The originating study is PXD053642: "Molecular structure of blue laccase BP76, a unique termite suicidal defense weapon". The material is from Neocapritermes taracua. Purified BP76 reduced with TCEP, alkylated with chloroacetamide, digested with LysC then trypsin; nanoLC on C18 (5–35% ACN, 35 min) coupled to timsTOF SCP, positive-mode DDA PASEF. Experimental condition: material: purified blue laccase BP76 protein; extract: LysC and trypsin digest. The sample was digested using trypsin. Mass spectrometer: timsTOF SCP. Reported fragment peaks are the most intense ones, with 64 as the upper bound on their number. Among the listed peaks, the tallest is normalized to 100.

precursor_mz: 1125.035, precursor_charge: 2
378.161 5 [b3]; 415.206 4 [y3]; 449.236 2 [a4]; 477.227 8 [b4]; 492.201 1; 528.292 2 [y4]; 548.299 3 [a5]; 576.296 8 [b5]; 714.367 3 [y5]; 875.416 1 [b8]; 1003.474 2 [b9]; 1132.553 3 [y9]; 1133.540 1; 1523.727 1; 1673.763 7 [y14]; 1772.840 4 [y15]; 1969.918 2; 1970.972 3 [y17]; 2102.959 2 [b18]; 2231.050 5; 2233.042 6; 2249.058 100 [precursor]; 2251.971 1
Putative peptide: YDVVVNANQNPGTYWIHMK
Assignment confidence: 99%
PTMs: none
Molecular formula: C102H149N27O29S
Bond coverage: 11 of 18
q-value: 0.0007